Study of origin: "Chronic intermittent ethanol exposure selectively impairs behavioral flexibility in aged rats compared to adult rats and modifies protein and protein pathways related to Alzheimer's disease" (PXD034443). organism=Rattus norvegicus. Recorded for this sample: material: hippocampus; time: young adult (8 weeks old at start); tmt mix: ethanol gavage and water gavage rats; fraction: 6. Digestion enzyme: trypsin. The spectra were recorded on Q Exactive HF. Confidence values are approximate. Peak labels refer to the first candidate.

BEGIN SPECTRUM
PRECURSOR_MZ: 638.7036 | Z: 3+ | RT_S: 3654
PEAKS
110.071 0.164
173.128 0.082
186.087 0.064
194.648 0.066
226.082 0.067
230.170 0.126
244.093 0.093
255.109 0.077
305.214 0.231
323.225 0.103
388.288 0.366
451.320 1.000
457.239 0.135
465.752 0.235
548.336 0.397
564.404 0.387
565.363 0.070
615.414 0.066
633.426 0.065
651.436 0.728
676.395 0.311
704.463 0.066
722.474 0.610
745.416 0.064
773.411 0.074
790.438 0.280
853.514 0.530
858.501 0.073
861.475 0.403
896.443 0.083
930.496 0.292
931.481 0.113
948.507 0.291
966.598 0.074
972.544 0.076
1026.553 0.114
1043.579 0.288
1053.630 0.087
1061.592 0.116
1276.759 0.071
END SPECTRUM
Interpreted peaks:
451.320 y1
651.436 y3
722.474 y4
853.514 y5
861.475 b5
548.336 b2
564.404 y2
676.395 b3
930.496 b6-H2O
948.507 b6
1043.579 b7-H2O
790.438 b4
465.752 b6-H2O^2+
305.214 tag ion
1061.592 b7
931.481 b6-NH3
244.093 DQ internal
1053.630 y7
773.411 b4-NH3
966.598 y6
704.463 y4-H2O
633.426 y3-H2O
186.087 NA internal
Candidate peptides:
  K(tmtpro)DQNASIMASLK(tmtpro), 75%
  (tmtpro)-KDQNASIMASLK(tmtpro), 25%
The peaks do not settle the modification site.
Taxon: Rattus norvegicus
Precursor neutral mass: 1913.089 Da